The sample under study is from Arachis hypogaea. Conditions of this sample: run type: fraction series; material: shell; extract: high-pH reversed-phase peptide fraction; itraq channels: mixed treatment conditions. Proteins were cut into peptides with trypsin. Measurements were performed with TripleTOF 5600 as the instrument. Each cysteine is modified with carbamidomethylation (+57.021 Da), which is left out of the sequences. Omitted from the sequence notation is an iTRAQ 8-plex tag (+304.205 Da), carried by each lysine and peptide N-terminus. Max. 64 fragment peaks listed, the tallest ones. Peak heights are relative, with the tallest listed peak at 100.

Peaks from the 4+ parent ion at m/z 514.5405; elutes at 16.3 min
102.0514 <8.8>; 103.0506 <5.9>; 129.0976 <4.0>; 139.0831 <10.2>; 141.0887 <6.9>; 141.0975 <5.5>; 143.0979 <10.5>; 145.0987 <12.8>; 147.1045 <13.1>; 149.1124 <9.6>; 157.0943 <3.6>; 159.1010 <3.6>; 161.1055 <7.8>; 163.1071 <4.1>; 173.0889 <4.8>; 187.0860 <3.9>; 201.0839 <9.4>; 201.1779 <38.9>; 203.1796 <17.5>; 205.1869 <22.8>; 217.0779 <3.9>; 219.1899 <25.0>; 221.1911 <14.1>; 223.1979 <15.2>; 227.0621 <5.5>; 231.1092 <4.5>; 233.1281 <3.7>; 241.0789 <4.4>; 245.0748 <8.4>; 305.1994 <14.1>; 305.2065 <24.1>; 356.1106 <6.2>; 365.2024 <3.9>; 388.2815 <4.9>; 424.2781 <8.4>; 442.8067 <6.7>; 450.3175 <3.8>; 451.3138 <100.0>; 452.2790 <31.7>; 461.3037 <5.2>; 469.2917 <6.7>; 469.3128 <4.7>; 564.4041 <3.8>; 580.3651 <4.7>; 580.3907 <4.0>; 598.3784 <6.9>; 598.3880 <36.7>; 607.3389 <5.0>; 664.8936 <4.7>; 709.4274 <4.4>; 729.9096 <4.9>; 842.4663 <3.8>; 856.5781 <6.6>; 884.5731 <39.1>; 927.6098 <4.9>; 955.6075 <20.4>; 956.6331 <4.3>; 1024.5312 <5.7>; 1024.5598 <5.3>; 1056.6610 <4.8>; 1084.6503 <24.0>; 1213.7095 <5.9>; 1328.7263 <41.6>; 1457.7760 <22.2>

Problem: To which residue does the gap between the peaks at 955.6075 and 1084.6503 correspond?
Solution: Gap: 129.0428 | Match: glutamate (E) | Residue mass: 129.0426

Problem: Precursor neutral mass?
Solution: 2054.133 Da. Working: subtract the proton mass 1.00728 from the m/z, then multiply by 4.

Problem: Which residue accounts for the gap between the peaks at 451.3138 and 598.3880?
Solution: The observed gap, 147.0742, agrees with the residue mass of phenylalanine (F), 147.0684.

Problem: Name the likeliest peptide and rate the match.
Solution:
  FKAEEDEFK (near certain)

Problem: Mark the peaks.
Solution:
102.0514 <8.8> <?>; 103.0506 <5.9> <?>; 129.0976 <4.0> <?>; 139.0831 <10.2> <?>; 141.0887 <6.9> <?>; 141.0975 <5.5> <?>; 143.0979 <10.5> <?>; 145.0987 <12.8> <?>; 147.1045 <13.1> <?>; 149.1124 <9.6> <?>; 157.0943 <3.6> <?>; 159.1010 <3.6> <?>; 161.1055 <7.8> <?>; 163.1071 <4.1> <?>; 173.0889 <4.8> <?>; 187.0860 <3.9> <?>; 201.0839 <9.4> <?>; 201.1779 <38.9> <?>; 203.1796 <17.5> <?>; 205.1869 <22.8> <?>; 217.0779 <3.9> <?>; 219.1899 <25.0> <?>; 221.1911 <14.1> <?>; 223.1979 <15.2> <?>; 227.0621 <5.5> <?>; 231.1092 <4.5> <?>; 233.1281 <3.7> <?>; 241.0789 <4.4> <?>; 245.0748 <8.4> <internal-ED>; 305.1994 <14.1> <?>; 305.2065 <24.1> <?>; 356.1106 <6.2> <?>; 365.2024 <3.9> <?>; 388.2815 <4.9> <?>; 424.2781 <8.4> <a1>; 442.8067 <6.7> <?>; 450.3175 <3.8> <?>; 451.3138 <100.0> <y1>; 452.2790 <31.7> <b1>; 461.3037 <5.2> <?>; 469.2917 <6.7> <?>; 469.3128 <4.7> <b3-H2O++>; 564.4041 <3.8> <?>; 580.3651 <4.7> <?>; 580.3907 <4.0> <?>; 598.3784 <6.9> <?>; 598.3880 <36.7> <y2>; 607.3389 <5.0> <?>; 664.8936 <4.7> <?>; 709.4274 <4.4> <y3-H2O>; 729.9096 <4.9> <?>; 842.4663 <3.8> <y4>; 856.5781 <6.6> <a2>; 884.5731 <39.1> <b2>; 927.6098 <4.9> <a3>; 955.6075 <20.4> <b3>; 956.6331 <4.3> <?>; 1024.5312 <5.7> <?>; 1024.5598 <5.3> <?>; 1056.6610 <4.8> <a4>; 1084.6503 <24.0> <b4>; 1213.7095 <5.9> <b5>; 1328.7263 <41.6> <b6>; 1457.7760 <22.2> <b7>

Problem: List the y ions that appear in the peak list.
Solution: y1, y2 and y4.

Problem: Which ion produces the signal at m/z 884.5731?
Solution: The ion at m/z 884.5731 is b2, corresponding to the first 2 residues (FK), charge 1+.

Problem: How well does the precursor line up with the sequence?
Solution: Expected m/z 514.5436; deviation -6.0 ppm.